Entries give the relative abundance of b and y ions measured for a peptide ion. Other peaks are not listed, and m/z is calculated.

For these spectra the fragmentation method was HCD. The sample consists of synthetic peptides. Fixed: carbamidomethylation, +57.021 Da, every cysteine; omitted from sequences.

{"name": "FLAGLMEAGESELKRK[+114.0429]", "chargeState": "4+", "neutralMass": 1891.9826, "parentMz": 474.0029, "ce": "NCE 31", "productMz": [261.160,329.722,332.197,377.875,389.218,394.243,417.257,437.759,464.570,502.302,530.791,545.352,566.309,630.831,633.343,658.436,696.351,781.404,787.478,874.510,1060.575], "RelativeIntensity": [100,30,20,10,190,30,10,320,10,290,999,80,999,579,100,100,120,30,40,110,30], "ion": ["b2","y4²⁺","b3","y9³⁺","b4","y5²⁺","y2","y6²⁺","y11³⁺","b5","y8²⁺","y3","y9²⁺","y10²⁺","b6","y4","y11²⁺","y13²⁺","y5","y6","y8"]}

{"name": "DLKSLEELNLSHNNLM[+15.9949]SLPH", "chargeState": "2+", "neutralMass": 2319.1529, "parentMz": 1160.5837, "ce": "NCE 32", "productMz": [156.077,229.118,253.130,357.213,366.214,444.245,453.246,557.329,600.281,686.372,815.415,827.408,860.947,928.499,934.465,977.981,1042.542,1078.510,1103.070,1155.626,1165.542,1379.717], "RelativeIntensity": [280,30,999,50,30,90,60,50,30,50,30,30,30,50,20,30,50,40,20,20,50,20], "ion": ["y1","b2","y2","b3","y3","b4","y4","b5","y5","b6","b7","y7","b15²⁺","b8","b16²⁺","b17²⁺","b9","y9","y19²⁺","b10","y10","b12"]}

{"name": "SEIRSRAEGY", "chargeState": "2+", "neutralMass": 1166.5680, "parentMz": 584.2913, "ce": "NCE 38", "productMz": [182.081,217.082,239.103,330.166,365.204,400.722,419.712,465.244,476.254,486.267,493.754,540.775,573.299,595.283,682.315], "RelativeIntensity": [230,280,230,20,120,30,30,190,999,50,70,10,10,30,170], "ion": ["y1","b2","y2","b3","b6²⁺","b7²⁺","y7²⁺","b8²⁺","y8²⁺","b4","b9²⁺","y9²⁺","b5","y5","y6"]}

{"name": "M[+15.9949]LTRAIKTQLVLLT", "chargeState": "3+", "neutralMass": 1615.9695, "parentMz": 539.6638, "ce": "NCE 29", "productMz": [120.066,233.150,261.127,295.160,362.174,466.273,518.276,530.303,586.845,589.313,636.379,678.932,692.921,702.397,735.474,749.463,830.492,931.539,1059.598], "RelativeIntensity": [999,310,60,30,30,40,40,150,559,60,519,410,639,849,90,90,140,40,20], "ion": ["y1","y2","b2","b5²⁺","b3","b8²⁺","b4","b9²⁺","b10²⁺","b5","b11²⁺","y12²⁺","b12²⁺","b6","y13²⁺","b13²⁺","b7","b8","b9"]}

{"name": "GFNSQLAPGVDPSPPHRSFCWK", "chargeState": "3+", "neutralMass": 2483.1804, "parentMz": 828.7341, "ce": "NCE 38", "productMz": [147.113,205.097,319.140,333.192,406.172,493.223,510.745,559.272,607.798,651.314,699.840,718.352,727.323,883.424,883.925,919.444,1020.483,1117.536,1214.589,1301.621,1398.674,1513.700,1766.843], "RelativeIntensity": [220,250,100,120,140,150,50,160,799,80,360,50,60,110,170,100,80,350,579,170,999,60,50], "ion": ["y1","b2","b3","y2","b4","y3","y7²⁺","y8²⁺","y9²⁺","y10²⁺","y11²⁺","b7","y5","y6","y15²⁺","y16²⁺","y7","y8","y9","y10","y11","y12","y15"]}

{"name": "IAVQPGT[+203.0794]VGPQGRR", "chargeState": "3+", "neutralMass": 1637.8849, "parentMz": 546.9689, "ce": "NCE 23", "productMz": [185.128,284.197,412.255,565.799,614.326,678.355,727.889,763.408], "RelativeIntensity": [210,90,70,20,999,330,490,260], "ion": ["b2","b3","b4","y9²⁺","y10²⁺","y11²⁺","y12²⁺","y13²⁺"]}

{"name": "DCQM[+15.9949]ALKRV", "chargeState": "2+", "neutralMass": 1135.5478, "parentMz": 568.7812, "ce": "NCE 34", "productMz": [118.086,274.187,276.065,367.223,402.282,404.123,431.252,510.242,511.268,515.366,551.159,586.404,622.196,733.439,735.280,861.497], "RelativeIntensity": [110,729,949,60,559,440,160,250,889,509,230,999,150,430,20,340], "ion": ["y1","y2","b2","y6²⁺","y3","b3","y7²⁺","b8²⁺","y8²⁺","y4","b4","y5","b5","y6","b6","y7"]}

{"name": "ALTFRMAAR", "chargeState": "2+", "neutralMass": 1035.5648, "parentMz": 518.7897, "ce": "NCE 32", "productMz": [175.119,185.128,246.156,286.176,302.671,317.193,376.205,396.215,426.729,431.734,448.234,483.271,589.346,604.335,720.386,751.403,791.423,852.451,862.460], "RelativeIntensity": [999,535,83,190,48,107,107,24,143,12,333,95,452,36,59,12,178,48,523], "ion": ["y1","b2","y2","b3","y5²⁺","y3","y6²⁺","b7²⁺","y7²⁺","b8²⁺","y4","y8²⁺","b5","y5","b6","y6","b7","y7","b8"]}

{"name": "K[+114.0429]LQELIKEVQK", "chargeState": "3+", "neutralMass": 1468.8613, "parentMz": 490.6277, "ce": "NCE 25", "productMz": [147.113,275.171,307.169,316.192,356.229,363.711,372.734,374.240,429.276,484.288,493.798,503.282,548.822,557.827,598.356,613.330,614.369,631.377,662.385,726.414,744.461,839.499,857.545,986.588,1096.636,1195.704], "RelativeIntensity": [360,40,30,170,190,30,160,80,280,210,180,230,420,999,250,340,669,470,330,370,180,240,50,40,30,40], "ion": ["y1","y2","b4²⁺","y5²⁺","b2","b5²⁺","y6²⁺","y3","y7²⁺","b3","y8²⁺","y4","b8²⁺","y9²⁺","b9²⁺","b4","y10²⁺","y5","b10²⁺","b5","y6","b6","y7","y8","b8","b9"]}

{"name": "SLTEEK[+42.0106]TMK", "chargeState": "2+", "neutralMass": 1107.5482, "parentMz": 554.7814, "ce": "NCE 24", "productMz": [147.113,201.123,278.153,302.171,379.201,431.214,454.723,511.265,549.307,678.349,730.362,807.392,831.409,908.439], "RelativeIntensity": [40,360,20,90,50,10,440,40,60,180,10,240,10,999], "ion": ["y1","b2","y2","b3","y3","b4","y7²⁺","y8²⁺","y4","y5","b6","y6","b7","y7"]}

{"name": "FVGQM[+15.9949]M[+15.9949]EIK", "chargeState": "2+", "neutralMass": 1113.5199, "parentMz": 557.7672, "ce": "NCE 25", "productMz": [147.113,247.144,260.197,304.166,389.239,406.188,432.224,434.699,484.233,536.275,683.310,811.369,855.338,868.390,967.459,968.422], "RelativeIntensity": [100,480,60,40,10,20,50,260,240,30,90,40,30,999,40,30], "ion": ["y1","b2","y2","b3","y3","y6²⁺","b4","y7²⁺","y8²⁺","y4","y5","y6","b7","y7","y8","b8"]}

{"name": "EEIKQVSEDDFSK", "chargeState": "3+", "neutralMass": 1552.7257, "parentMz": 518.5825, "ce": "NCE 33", "productMz": [147.113,234.145,259.092,306.137,372.177,381.213,414.175,496.240,500.271,591.786,611.267,628.330,648.328,712.849,727.398,740.310,827.342,926.410,1054.469], "RelativeIntensity": [450,729,160,30,50,609,50,490,120,310,959,150,110,40,130,809,999,210,110], "ion": ["y1","y2","b2","y5²⁺","b3","y3","y7²⁺","y4","b4","y10²⁺","y5","b5","y11²⁺","y12²⁺","b6","y6","y7","y8","y9"]}

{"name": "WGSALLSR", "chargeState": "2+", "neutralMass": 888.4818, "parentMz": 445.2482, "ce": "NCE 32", "productMz": [175.119,244.108,262.151,331.140,375.235,488.319,559.356,646.388,703.410], "RelativeIntensity": [130,100,110,50,250,300,310,440,999], "ion": ["y1","b2","y2","b3","y3","y4","y5","y6","y7"]}

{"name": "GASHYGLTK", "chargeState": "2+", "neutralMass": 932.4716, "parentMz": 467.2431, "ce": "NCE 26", "productMz": [129.066,147.113,216.098,248.160,353.157,359.698,361.245,403.214,418.266,438.732,516.220,573.242,581.329,686.326,718.388,787.373,805.420], "RelativeIntensity": [290,400,250,270,160,480,30,999,240,180,130,210,999,310,689,190,350], "ion": ["b2","y1","b3","y2","b4","y6²⁺","y3","y7²⁺","y4","y8²⁺","b5","b6","y5","b7","y6","b8","y7"]}